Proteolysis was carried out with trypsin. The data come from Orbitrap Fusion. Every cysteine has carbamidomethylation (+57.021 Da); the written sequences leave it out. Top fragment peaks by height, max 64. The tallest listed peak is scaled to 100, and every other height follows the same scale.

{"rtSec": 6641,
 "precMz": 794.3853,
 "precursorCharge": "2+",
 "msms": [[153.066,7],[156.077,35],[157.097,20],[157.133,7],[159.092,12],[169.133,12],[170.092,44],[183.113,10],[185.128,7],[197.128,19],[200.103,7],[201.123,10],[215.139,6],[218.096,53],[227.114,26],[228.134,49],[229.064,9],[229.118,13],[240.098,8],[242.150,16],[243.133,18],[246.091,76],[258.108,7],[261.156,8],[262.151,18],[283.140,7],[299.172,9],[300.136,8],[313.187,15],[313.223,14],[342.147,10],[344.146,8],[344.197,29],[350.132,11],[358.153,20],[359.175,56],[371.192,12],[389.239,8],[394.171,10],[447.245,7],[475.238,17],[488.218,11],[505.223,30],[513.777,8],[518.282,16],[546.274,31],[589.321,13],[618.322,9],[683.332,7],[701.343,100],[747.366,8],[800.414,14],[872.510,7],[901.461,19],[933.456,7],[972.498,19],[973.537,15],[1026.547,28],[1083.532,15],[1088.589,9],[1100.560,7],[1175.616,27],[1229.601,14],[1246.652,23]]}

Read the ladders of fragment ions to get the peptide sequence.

The precursor sits at m/z 794.3853 with charge 2+, so the neutral mass is 1586.756 Da.

y ions in order from the C-terminus, measured from water plus a proton (19.018):
y1 156.077: +137.059 = H
y2 227.114: +71.037 = A
y3 358.153: +131.039 = M
y4 505.223: +147.070 = F
y6 701.343: +196.120 = tentatively P + V, order unknown
y7 800.414: +99.071 = V
y8 901.461: +101.047 = T
y9 972.498: +71.037 = A
y10 1100.560: +128.062 = Q
y11 1229.601: +129.041 = E
End of the y ladder to MH+: 358.16 = residues not identified by this step

From the N-terminus, the b series, with one proton (1.007) as its origin:
b2 246.091: +245.084 = tentatively M + N, order unknown
b3 359.175: +113.084 = L/I
b4 488.218: +129.043 = E

Sequence with mass gaps: <245.084>LEQATV<196.120>FMAH. I and L are not distinguished.

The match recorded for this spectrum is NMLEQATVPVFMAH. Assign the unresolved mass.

245.084 = NM (calculated 245.083)
196.120 = PV (calculated 196.121)
Its calculated mass is 1586.759 Da, and the precursor gives 1586.756.

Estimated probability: 99%
Assigned peaks: 156.077 = y1+; 169.133 = VP-CO internal; 183.113 = TV-H2O internal; 197.128 = VP internal; 200.103 = QA internal; 201.123 = TV internal; 215.139 = LE-CO internal; 218.096 = a2+; 227.114 = y2+; 229.064 = b2-NH3+; 240.098 = EQ-H2O internal; 243.133 = LE internal; 246.091 = b2+; 258.108 = EQ internal; 342.147 = b3-NH3+; 344.197 = PVF internal; 358.153 = y3+; 359.175 = b3+; 371.192 = LEQ internal; 475.238 = PVFM internal; 488.218 = b4+; 505.223 = y4+; 546.274 = PVFMA internal; 701.343 = y6+; 800.414 = y7+; 901.461 = y8+; 972.498 = y9+; 1100.560 = y10+; 1229.601 = y11+
Probable co-eluting peptide: VGALASDTGLLAEIEK [z=2] - 157.097 = b2+; 228.134 = b3+; 389.239 = y3+; 518.282 = y4+; 589.321 = y5+; 872.510 = y8+; 1088.589 = y10+; 1175.616 = y11+; 1246.652 = y12+